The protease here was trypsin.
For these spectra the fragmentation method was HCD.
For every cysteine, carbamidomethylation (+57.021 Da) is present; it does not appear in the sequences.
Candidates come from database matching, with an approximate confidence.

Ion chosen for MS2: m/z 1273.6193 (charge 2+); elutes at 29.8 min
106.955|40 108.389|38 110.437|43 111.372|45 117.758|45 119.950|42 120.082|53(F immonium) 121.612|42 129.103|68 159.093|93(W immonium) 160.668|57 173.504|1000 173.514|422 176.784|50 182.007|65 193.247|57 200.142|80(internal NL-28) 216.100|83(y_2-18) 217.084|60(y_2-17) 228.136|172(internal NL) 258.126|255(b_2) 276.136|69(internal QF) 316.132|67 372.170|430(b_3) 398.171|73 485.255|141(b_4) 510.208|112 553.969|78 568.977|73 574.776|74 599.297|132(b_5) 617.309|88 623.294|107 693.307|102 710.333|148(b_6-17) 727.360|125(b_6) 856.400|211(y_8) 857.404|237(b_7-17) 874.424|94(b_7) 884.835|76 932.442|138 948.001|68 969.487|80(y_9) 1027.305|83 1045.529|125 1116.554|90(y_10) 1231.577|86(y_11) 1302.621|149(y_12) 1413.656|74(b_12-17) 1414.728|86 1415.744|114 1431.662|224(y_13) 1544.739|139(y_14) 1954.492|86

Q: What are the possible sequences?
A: AWNLNQFQIEADFIGHNSNINT, firm